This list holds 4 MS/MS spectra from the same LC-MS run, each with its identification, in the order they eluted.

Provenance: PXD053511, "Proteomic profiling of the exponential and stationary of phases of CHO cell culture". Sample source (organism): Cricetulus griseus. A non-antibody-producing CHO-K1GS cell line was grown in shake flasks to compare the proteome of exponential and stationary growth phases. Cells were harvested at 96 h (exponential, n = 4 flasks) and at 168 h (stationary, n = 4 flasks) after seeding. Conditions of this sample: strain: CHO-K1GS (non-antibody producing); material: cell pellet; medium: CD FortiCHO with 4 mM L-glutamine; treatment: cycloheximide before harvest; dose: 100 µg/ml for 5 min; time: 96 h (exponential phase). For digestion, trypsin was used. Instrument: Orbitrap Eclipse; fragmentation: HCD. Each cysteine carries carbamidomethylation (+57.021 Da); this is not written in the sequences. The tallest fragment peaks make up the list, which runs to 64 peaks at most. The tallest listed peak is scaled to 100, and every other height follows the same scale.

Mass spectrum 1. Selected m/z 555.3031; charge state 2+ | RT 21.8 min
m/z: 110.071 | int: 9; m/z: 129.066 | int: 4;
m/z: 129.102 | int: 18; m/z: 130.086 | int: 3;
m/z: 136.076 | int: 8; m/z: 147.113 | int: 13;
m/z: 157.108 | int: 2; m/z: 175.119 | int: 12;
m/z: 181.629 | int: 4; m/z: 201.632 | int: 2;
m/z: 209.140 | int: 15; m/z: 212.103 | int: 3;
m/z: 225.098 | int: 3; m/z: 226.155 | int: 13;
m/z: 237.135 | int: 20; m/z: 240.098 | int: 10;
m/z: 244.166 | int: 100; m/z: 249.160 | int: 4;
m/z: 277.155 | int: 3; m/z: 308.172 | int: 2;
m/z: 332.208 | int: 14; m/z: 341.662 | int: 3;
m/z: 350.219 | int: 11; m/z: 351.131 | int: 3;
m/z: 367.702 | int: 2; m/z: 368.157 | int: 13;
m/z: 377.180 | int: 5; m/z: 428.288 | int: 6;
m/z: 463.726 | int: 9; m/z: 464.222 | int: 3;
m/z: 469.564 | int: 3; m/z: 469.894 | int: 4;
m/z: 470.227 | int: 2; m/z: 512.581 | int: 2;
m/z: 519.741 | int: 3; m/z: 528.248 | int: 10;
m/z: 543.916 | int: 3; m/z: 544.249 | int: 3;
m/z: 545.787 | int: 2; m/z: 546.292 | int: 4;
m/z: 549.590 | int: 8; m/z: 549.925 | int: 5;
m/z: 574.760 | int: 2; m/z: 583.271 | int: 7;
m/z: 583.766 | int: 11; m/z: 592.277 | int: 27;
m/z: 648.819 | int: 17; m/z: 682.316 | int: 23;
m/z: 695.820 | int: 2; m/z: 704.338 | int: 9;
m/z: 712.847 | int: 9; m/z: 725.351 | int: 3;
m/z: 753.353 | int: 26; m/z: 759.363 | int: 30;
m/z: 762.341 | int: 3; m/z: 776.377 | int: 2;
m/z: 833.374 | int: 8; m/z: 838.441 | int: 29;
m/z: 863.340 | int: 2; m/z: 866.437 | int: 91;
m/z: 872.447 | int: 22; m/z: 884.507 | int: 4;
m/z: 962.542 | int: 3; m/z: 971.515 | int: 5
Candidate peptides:
  RSPPEDAIPK: 90%
Intensity explained: 47% | Precursor neutral mass: 1108.592 Da | Order not fixed by the main ion series: R1-D6
Assignments:
m/z: 110.071 | int: 9 | ann: unknown; m/z: 129.066 | int: 4 | ann: unknown;
m/z: 129.102 | int: 18 | ann: y1-H2O; m/z: 130.086 | int: 3 | ann: y1-NH3;
m/z: 136.076 | int: 8 | ann: unknown; m/z: 147.113 | int: 13 | ann: y1;
m/z: 157.108 | int: 2 | ann: unknown; m/z: 175.119 | int: 12 | ann: unknown;
m/z: 181.629 | int: 4 | ann: unknown; m/z: 201.632 | int: 2 | ann: unknown;
m/z: 209.140 | int: 15 | ann: unknown; m/z: 212.103 | int: 3 | ann: unknown;
m/z: 225.098 | int: 3 | ann: unknown; m/z: 226.155 | int: 13 | ann: y2-H2O;
m/z: 237.135 | int: 20 | ann: unknown; m/z: 240.098 | int: 10 | ann: unknown;
m/z: 244.166 | int: 100 | ann: y2; m/z: 249.160 | int: 4 | ann: unknown;
m/z: 277.155 | int: 3 | ann: unknown; m/z: 308.172 | int: 2 | ann: unknown;
m/z: 332.208 | int: 14 | ann: unknown; m/z: 341.662 | int: 3 | ann: b6++;
m/z: 350.219 | int: 11 | ann: unknown; m/z: 351.131 | int: 3 | ann: unknown;
m/z: 367.702 | int: 2 | ann: unknown; m/z: 368.157 | int: 13 | ann: unknown;
m/z: 377.180 | int: 5 | ann: b7++; m/z: 428.288 | int: 6 | ann: y4;
m/z: 463.726 | int: 9 | ann: unknown; m/z: 464.222 | int: 3 | ann: unknown;
m/z: 469.564 | int: 3 | ann: unknown; m/z: 469.894 | int: 4 | ann: unknown;
m/z: 470.227 | int: 2 | ann: unknown; m/z: 512.581 | int: 2 | ann: unknown;
m/z: 519.741 | int: 3 | ann: unknown; m/z: 528.248 | int: 10 | ann: unknown;
m/z: 543.916 | int: 3 | ann: unknown; m/z: 544.249 | int: 3 | ann: unknown;
m/z: 545.787 | int: 2 | ann: unknown; m/z: 546.292 | int: 4 | ann: p-H2O++;
m/z: 549.590 | int: 8 | ann: unknown; m/z: 549.925 | int: 5 | ann: unknown;
m/z: 574.760 | int: 2 | ann: unknown; m/z: 583.271 | int: 7 | ann: unknown;
m/z: 583.766 | int: 11 | ann: unknown; m/z: 592.277 | int: 27 | ann: unknown;
m/z: 648.819 | int: 17 | ann: unknown; m/z: 682.316 | int: 23 | ann: b6;
m/z: 695.820 | int: 2 | ann: unknown; m/z: 704.338 | int: 9 | ann: unknown;
m/z: 712.847 | int: 9 | ann: unknown; m/z: 725.351 | int: 3 | ann: unknown;
m/z: 753.353 | int: 26 | ann: b7; m/z: 759.363 | int: 30 | ann: unknown;
m/z: 762.341 | int: 3 | ann: unknown; m/z: 776.377 | int: 2 | ann: unknown;
m/z: 833.374 | int: 8 | ann: unknown; m/z: 838.441 | int: 29 | ann: a8;
m/z: 863.340 | int: 2 | ann: unknown; m/z: 866.437 | int: 91 | ann: b8;
m/z: 872.447 | int: 22 | ann: unknown; m/z: 884.507 | int: 4 | ann: unknown;
m/z: 962.542 | int: 3 | ann: unknown; m/z: 971.515 | int: 5 | ann: unknown

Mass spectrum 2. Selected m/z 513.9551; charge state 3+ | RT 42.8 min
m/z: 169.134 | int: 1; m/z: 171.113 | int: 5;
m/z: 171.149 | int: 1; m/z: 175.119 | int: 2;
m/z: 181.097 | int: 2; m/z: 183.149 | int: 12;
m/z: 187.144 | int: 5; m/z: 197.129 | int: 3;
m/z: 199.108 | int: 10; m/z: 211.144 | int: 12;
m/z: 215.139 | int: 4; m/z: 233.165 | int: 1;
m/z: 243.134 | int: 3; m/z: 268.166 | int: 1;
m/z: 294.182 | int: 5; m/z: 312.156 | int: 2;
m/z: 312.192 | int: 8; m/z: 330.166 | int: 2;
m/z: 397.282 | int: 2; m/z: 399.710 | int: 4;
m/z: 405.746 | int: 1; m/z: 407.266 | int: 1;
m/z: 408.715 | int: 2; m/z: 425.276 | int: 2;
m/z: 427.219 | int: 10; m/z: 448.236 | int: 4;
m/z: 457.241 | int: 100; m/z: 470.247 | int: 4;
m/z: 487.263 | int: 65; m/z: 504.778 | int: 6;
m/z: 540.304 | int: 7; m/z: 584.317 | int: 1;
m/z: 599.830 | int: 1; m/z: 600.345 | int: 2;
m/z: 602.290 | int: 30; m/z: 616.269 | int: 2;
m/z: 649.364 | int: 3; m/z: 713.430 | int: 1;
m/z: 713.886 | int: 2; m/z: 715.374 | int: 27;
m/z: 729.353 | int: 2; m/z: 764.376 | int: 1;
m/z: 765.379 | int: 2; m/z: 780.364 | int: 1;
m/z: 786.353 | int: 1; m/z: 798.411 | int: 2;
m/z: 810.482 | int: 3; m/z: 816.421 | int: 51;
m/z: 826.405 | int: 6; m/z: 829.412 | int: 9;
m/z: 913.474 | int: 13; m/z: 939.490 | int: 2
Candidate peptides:
  IEVLQKPFICHR: 85%
Intensity explained: 6% | Taxon: Cricetulus griseus | Precursor neutral mass: 1538.843 Da | Order not fixed by the main ion series: L4-K6, P7-H11
Assignments:
m/z: 169.134 | int: 1 | ann: unknown; m/z: 171.113 | int: 5 | ann: unknown;
m/z: 171.149 | int: 1 | ann: unknown; m/z: 175.119 | int: 2 | ann: y1;
m/z: 181.097 | int: 2 | ann: unknown; m/z: 183.149 | int: 12 | ann: unknown;
m/z: 187.144 | int: 5 | ann: unknown; m/z: 197.129 | int: 3 | ann: unknown;
m/z: 199.108 | int: 10 | ann: unknown; m/z: 211.144 | int: 12 | ann: unknown;
m/z: 215.139 | int: 4 | ann: a2; m/z: 233.165 | int: 1 | ann: unknown;
m/z: 243.134 | int: 3 | ann: b2; m/z: 268.166 | int: 1 | ann: unknown;
m/z: 294.182 | int: 5 | ann: unknown; m/z: 312.156 | int: 2 | ann: unknown;
m/z: 312.192 | int: 8 | ann: unknown; m/z: 330.166 | int: 2 | ann: unknown;
m/z: 397.282 | int: 2 | ann: unknown; m/z: 399.710 | int: 4 | ann: unknown;
m/z: 405.746 | int: 1 | ann: unknown; m/z: 407.266 | int: 1 | ann: unknown;
m/z: 408.715 | int: 2 | ann: unknown; m/z: 425.276 | int: 2 | ann: unknown;
m/z: 427.219 | int: 10 | ann: unknown; m/z: 448.236 | int: 4 | ann: unknown;
m/z: 457.241 | int: 100 | ann: unknown; m/z: 470.247 | int: 4 | ann: unknown;
m/z: 487.263 | int: 65 | ann: unknown; m/z: 504.778 | int: 6 | ann: unknown;
m/z: 540.304 | int: 7 | ann: unknown; m/z: 584.317 | int: 1 | ann: unknown;
m/z: 599.830 | int: 1 | ann: y9++; m/z: 600.345 | int: 2 | ann: unknown;
m/z: 602.290 | int: 30 | ann: unknown; m/z: 616.269 | int: 2 | ann: unknown;
m/z: 649.364 | int: 3 | ann: y10++; m/z: 713.430 | int: 1 | ann: unknown;
m/z: 713.886 | int: 2 | ann: y11++; m/z: 715.374 | int: 27 | ann: unknown;
m/z: 729.353 | int: 2 | ann: unknown; m/z: 764.376 | int: 1 | ann: unknown;
m/z: 765.379 | int: 2 | ann: unknown; m/z: 780.364 | int: 1 | ann: unknown;
m/z: 786.353 | int: 1 | ann: unknown; m/z: 798.411 | int: 2 | ann: unknown;
m/z: 810.482 | int: 3 | ann: unknown; m/z: 816.421 | int: 51 | ann: unknown;
m/z: 826.405 | int: 6 | ann: unknown; m/z: 829.412 | int: 9 | ann: y6;
m/z: 913.474 | int: 13 | ann: unknown; m/z: 939.490 | int: 2 | ann: unknown
Apparently also in the isolation window: LPTIDPNTR (2+), giving b2 211.144, b3 312.192, b4 425.276, y4 487.263, b5 540.304, y5 602.290, y6 715.374, y7 816.421, y8 913.474

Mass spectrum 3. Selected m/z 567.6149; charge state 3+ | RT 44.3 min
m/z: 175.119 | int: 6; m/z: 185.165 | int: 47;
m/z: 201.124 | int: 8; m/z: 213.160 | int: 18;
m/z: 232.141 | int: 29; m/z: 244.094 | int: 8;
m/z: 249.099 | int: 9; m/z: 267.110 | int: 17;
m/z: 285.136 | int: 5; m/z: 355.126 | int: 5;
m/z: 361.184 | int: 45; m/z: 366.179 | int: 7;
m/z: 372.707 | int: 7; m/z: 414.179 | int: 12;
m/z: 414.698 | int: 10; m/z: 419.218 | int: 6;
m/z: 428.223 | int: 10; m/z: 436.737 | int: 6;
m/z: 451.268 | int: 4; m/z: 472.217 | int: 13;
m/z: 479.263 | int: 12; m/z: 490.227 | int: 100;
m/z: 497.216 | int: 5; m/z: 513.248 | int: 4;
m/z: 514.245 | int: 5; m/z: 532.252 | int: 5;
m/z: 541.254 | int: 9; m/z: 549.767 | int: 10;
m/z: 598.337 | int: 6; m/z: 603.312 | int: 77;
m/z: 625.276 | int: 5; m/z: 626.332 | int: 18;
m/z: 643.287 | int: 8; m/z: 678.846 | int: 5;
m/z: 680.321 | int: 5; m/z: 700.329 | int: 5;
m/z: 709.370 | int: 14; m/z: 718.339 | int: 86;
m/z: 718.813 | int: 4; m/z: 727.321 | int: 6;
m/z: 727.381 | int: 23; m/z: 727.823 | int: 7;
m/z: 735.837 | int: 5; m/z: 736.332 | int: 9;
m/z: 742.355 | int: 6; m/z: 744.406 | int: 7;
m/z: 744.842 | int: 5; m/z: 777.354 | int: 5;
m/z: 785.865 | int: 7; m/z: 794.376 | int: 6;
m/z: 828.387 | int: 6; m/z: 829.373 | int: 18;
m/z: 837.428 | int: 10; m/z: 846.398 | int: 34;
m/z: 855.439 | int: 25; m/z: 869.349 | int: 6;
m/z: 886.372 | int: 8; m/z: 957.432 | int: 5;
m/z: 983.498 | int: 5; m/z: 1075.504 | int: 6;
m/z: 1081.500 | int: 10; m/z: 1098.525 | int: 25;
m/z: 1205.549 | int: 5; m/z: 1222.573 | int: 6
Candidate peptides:
  LVEHFTQQDLEEGR: 99%
Intensity explained: 89% | Precursor neutral mass: 1699.823 Da | Order not fixed by the main ion series: none
Assignments:
m/z: 175.119 | int: 6 | ann: y1; m/z: 185.165 | int: 47 | ann: a2;
m/z: 201.124 | int: 8 | ann: unknown; m/z: 213.160 | int: 18 | ann: b2;
m/z: 232.141 | int: 29 | ann: y2; m/z: 244.094 | int: 8 | ann: QD internal;
m/z: 249.099 | int: 9 | ann: EH-H2O internal; m/z: 267.110 | int: 17 | ann: EH internal;
m/z: 285.136 | int: 5 | ann: HF internal; m/z: 355.126 | int: 5 | ann: unknown;
m/z: 361.184 | int: 45 | ann: y3; m/z: 366.179 | int: 7 | ann: VEH internal;
m/z: 372.707 | int: 7 | ann: unknown; m/z: 414.179 | int: 12 | ann: EHF internal;
m/z: 414.698 | int: 10 | ann: y7-H2O++; m/z: 419.218 | int: 6 | ann: b7-H2O++;
m/z: 428.223 | int: 10 | ann: b7++; m/z: 436.737 | int: 6 | ann: unknown;
m/z: 451.268 | int: 4 | ann: a4; m/z: 472.217 | int: 13 | ann: y4-H2O;
m/z: 479.263 | int: 12 | ann: b4; m/z: 490.227 | int: 100 | ann: y4;
m/z: 497.216 | int: 5 | ann: unknown; m/z: 513.248 | int: 4 | ann: VEHF internal;
m/z: 514.245 | int: 5 | ann: HFTQ internal; m/z: 532.252 | int: 5 | ann: unknown;
m/z: 541.254 | int: 9 | ann: b9-NH3++; m/z: 549.767 | int: 10 | ann: b9++;
m/z: 598.337 | int: 6 | ann: a5; m/z: 603.312 | int: 77 | ann: y5;
m/z: 625.276 | int: 5 | ann: unknown; m/z: 626.332 | int: 18 | ann: b5;
m/z: 643.287 | int: 8 | ann: unknown; m/z: 678.846 | int: 5 | ann: unknown;
m/z: 680.321 | int: 5 | ann: y11++; m/z: 700.329 | int: 5 | ann: y6-H2O;
m/z: 709.370 | int: 14 | ann: b6-H2O; m/z: 718.339 | int: 86 | ann: y6;
m/z: 718.813 | int: 4 | ann: unknown; m/z: 727.321 | int: 6 | ann: unknown;
m/z: 727.381 | int: 23 | ann: b6; m/z: 727.823 | int: 7 | ann: unknown;
m/z: 735.837 | int: 5 | ann: y12-H2O++; m/z: 736.332 | int: 9 | ann: y12-NH3++;
m/z: 742.355 | int: 6 | ann: unknown; m/z: 744.406 | int: 7 | ann: unknown;
m/z: 744.842 | int: 5 | ann: y12++; m/z: 777.354 | int: 5 | ann: unknown;
m/z: 785.865 | int: 7 | ann: y13-NH3++; m/z: 794.376 | int: 6 | ann: y13++;
m/z: 828.387 | int: 6 | ann: y7-H2O; m/z: 829.373 | int: 18 | ann: y7-NH3;
m/z: 837.428 | int: 10 | ann: b7-H2O; m/z: 846.398 | int: 34 | ann: y7;
m/z: 855.439 | int: 25 | ann: b7; m/z: 869.349 | int: 6 | ann: unknown;
m/z: 886.372 | int: 8 | ann: unknown; m/z: 957.432 | int: 5 | ann: y8-NH3;
m/z: 983.498 | int: 5 | ann: b8; m/z: 1075.504 | int: 6 | ann: y9;
m/z: 1081.500 | int: 10 | ann: b9-NH3; m/z: 1098.525 | int: 25 | ann: b9;
m/z: 1205.549 | int: 5 | ann: y10-NH3; m/z: 1222.573 | int: 6 | ann: y10

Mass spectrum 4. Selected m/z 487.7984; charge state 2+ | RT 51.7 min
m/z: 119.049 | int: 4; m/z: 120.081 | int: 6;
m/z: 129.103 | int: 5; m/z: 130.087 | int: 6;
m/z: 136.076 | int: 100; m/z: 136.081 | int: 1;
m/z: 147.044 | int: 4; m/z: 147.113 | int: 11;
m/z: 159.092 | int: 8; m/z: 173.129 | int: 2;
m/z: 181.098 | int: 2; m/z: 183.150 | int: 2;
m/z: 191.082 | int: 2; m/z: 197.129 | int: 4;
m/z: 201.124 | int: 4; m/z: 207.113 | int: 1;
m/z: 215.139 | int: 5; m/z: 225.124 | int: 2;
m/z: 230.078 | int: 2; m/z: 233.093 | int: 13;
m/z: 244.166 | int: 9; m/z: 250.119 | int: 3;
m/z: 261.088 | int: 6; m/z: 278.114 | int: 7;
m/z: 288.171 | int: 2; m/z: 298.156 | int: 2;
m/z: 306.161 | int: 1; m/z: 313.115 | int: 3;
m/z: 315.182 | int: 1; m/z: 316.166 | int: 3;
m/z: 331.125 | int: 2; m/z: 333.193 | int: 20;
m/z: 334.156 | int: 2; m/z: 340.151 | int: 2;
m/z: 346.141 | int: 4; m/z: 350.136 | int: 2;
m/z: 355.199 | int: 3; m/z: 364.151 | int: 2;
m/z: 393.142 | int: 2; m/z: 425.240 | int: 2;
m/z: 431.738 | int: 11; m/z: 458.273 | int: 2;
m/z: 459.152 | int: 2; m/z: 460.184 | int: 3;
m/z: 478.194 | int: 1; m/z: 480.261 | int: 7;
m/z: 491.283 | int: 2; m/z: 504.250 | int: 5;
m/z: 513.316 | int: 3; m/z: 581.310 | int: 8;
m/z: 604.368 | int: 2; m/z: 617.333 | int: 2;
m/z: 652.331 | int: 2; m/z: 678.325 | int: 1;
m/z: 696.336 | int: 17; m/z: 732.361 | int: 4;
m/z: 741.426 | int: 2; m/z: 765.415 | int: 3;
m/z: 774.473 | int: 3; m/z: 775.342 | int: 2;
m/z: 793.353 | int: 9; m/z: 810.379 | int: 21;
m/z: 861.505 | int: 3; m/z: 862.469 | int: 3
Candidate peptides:
  LSGLIIGSSK: 90%
Intensity explained: 10% | Precursor neutral mass: 973.582 Da | Order not fixed by the main ion series: G3-L4, I6-S9
Assignments:
m/z: 119.049 | int: 4 | ann: unknown; m/z: 120.081 | int: 6 | ann: unknown;
m/z: 129.103 | int: 5 | ann: y1-H2O; m/z: 130.087 | int: 6 | ann: y1-NH3;
m/z: 136.076 | int: 100 | ann: unknown; m/z: 136.081 | int: 1 | ann: unknown;
m/z: 147.044 | int: 4 | ann: unknown; m/z: 147.113 | int: 11 | ann: y1;
m/z: 159.092 | int: 8 | ann: unknown; m/z: 173.129 | int: 2 | ann: a2;
m/z: 181.098 | int: 2 | ann: unknown; m/z: 183.150 | int: 2 | ann: unknown;
m/z: 191.082 | int: 2 | ann: unknown; m/z: 197.129 | int: 4 | ann: unknown;
m/z: 201.124 | int: 4 | ann: b2; m/z: 207.113 | int: 1 | ann: unknown;
m/z: 215.139 | int: 5 | ann: unknown; m/z: 225.124 | int: 2 | ann: unknown;
m/z: 230.078 | int: 2 | ann: unknown; m/z: 233.093 | int: 13 | ann: unknown;
m/z: 244.166 | int: 9 | ann: unknown; m/z: 250.119 | int: 3 | ann: unknown;
m/z: 261.088 | int: 6 | ann: unknown; m/z: 278.114 | int: 7 | ann: unknown;
m/z: 288.171 | int: 2 | ann: unknown; m/z: 298.156 | int: 2 | ann: unknown;
m/z: 306.161 | int: 1 | ann: unknown; m/z: 313.115 | int: 3 | ann: unknown;
m/z: 315.182 | int: 1 | ann: unknown; m/z: 316.166 | int: 3 | ann: unknown;
m/z: 331.125 | int: 2 | ann: unknown; m/z: 333.193 | int: 20 | ann: unknown;
m/z: 334.156 | int: 2 | ann: unknown; m/z: 340.151 | int: 2 | ann: unknown;
m/z: 346.141 | int: 4 | ann: unknown; m/z: 350.136 | int: 2 | ann: unknown;
m/z: 355.199 | int: 3 | ann: unknown; m/z: 364.151 | int: 2 | ann: unknown;
m/z: 393.142 | int: 2 | ann: unknown; m/z: 425.240 | int: 2 | ann: unknown;
m/z: 431.738 | int: 11 | ann: unknown; m/z: 458.273 | int: 2 | ann: unknown;
m/z: 459.152 | int: 2 | ann: unknown; m/z: 460.184 | int: 3 | ann: unknown;
m/z: 478.194 | int: 1 | ann: unknown; m/z: 480.261 | int: 7 | ann: unknown;
m/z: 491.283 | int: 2 | ann: y5; m/z: 504.250 | int: 5 | ann: unknown;
m/z: 513.316 | int: 3 | ann: unknown; m/z: 581.310 | int: 8 | ann: unknown;
m/z: 604.368 | int: 2 | ann: y6; m/z: 617.333 | int: 2 | ann: unknown;
m/z: 652.331 | int: 2 | ann: unknown; m/z: 678.325 | int: 1 | ann: unknown;
m/z: 696.336 | int: 17 | ann: unknown; m/z: 732.361 | int: 4 | ann: unknown;
m/z: 741.426 | int: 2 | ann: unknown; m/z: 765.415 | int: 3 | ann: unknown;
m/z: 774.473 | int: 3 | ann: y8; m/z: 775.342 | int: 2 | ann: unknown;
m/z: 793.353 | int: 9 | ann: unknown; m/z: 810.379 | int: 21 | ann: unknown;
m/z: 861.505 | int: 3 | ann: y9; m/z: 862.469 | int: 3 | ann: unknown